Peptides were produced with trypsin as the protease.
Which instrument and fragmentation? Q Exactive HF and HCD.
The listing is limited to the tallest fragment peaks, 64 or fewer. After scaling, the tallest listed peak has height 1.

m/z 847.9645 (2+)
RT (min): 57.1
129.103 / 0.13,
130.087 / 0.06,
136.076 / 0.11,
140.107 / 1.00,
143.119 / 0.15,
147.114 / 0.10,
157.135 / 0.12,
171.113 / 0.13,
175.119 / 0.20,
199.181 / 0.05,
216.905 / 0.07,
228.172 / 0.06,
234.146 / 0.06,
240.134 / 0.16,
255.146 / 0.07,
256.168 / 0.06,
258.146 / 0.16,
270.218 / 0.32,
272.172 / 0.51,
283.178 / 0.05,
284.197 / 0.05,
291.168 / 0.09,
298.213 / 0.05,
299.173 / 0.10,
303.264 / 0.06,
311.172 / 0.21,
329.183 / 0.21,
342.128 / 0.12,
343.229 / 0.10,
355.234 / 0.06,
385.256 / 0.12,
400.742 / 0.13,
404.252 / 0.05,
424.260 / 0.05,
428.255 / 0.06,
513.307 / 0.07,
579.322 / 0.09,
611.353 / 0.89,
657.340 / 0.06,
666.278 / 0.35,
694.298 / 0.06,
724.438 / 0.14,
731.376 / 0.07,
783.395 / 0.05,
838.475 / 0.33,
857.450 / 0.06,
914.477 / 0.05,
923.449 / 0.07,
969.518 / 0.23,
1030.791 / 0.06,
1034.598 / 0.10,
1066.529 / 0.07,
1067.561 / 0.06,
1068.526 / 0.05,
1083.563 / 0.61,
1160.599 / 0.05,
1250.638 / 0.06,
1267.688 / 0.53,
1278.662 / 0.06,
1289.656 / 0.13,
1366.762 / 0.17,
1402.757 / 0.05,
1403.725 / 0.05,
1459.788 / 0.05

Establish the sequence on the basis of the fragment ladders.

The precursor at m/z 847.9645, charge 2+, has a neutral mass of 1693.914 Da.

y-ion series, C-terminus onward, starting at 19.018 (water plus a proton):
y1 175.119: +156.101 = R
y2 272.172: +97.053 = P
y3 385.256: +113.084 = L/I
y5 611.353: +226.097 = perhaps E + P (order unknown)
y6 724.438: +113.085 = L/I
y7 838.475: +114.037 = N
y8 969.518: +131.043 = M
y9 1083.563: +114.045 = N
y ion 1267.688: +184.125 = perhaps A + L/I (order unknown)
y ion 1366.762: +99.074 = V
MH+ minus the last y ion: 328.16 = a gap of unknown composition

b ladder (N-terminus first), start = proton (1.007):
b2 171.113: +170.106 = perhaps A + V, or G + L/I (order unknown)
b3 258.146: +87.033 = S
b4 329.183: +71.037 = A
b5 428.255: +99.072 = V
b ion 857.450: +429.195 = a gap of unknown composition

Putting the steps together: [170.106]SAV[184.125]NMNL[226.097]LPR. This is not a full sequence. Leu and Ile weigh the same, so both are written L.

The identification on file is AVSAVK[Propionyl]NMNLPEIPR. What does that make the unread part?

170.106 = AV (calculated 170.106)
184.125 = K[Propionyl] (calculated 184.121)
226.097 = PE (calculated 226.095)
Peptide mass: 1693.919 Da (calculated).

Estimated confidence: good
Fragment annotation: {"143.119": "a2+", "171.113": "b2+", "175.119": "y1+", "240.134": "b3-H2O+", "255.146": "y2-NH3+", "258.146": "b3+", "272.172": "y2+", "284.197": "internal-VK[Propionyl]", "299.173": "internal-K[Propionyl]N", "311.172": "b4-H2O+", "329.183": "b4+", "355.234": "internal-AVK[Propionyl]", "385.256": "y3+", "428.255": "b5+", "611.353": "y5+", "724.438": "y6+", "838.475": "y7+", "857.450": "b8+", "969.518": "y8+", "1066.529": "y9-NH3+", "1067.561": "b10-NH3+", "1083.563": "y9+", "1250.638": "y10-NH3+", "1267.688": "y10+", "1366.762": "y11+"}